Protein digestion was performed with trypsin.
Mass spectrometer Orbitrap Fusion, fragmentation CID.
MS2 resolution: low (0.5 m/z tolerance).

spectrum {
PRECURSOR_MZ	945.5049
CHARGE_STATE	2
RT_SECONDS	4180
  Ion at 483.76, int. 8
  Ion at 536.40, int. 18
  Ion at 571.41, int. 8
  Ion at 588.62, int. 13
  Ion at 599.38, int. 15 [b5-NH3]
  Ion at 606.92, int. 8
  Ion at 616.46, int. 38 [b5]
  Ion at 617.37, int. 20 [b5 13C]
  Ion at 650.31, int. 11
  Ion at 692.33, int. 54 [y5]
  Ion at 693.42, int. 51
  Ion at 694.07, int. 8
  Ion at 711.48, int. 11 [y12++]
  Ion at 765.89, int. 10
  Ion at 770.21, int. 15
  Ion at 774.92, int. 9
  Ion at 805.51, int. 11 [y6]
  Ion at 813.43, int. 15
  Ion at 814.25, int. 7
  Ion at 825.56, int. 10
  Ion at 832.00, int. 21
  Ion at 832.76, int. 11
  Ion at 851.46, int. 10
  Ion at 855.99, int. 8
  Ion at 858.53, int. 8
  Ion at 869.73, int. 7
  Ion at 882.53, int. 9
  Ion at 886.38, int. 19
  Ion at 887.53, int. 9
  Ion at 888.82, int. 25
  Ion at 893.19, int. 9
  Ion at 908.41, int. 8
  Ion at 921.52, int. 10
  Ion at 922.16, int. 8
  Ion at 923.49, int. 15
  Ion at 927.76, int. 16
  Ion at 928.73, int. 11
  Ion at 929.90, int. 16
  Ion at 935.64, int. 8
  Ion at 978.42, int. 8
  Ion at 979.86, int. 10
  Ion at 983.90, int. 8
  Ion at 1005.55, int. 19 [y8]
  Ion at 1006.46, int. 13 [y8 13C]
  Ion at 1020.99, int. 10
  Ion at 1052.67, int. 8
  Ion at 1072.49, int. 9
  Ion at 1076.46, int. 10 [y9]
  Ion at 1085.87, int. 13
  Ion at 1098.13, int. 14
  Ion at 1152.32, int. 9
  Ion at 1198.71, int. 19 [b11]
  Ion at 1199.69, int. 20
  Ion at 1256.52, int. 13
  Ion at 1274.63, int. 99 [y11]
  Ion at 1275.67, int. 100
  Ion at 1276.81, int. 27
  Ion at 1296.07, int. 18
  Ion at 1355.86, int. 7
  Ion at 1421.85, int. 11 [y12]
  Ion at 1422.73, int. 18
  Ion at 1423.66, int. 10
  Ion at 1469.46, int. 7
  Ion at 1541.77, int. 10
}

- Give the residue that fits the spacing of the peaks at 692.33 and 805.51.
  Gap 113.18: leucine or isoleucine (L/I), residue mass 113.08.

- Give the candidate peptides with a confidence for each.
  LQNLFPTAAEIPEQYR (almost certain, 99%)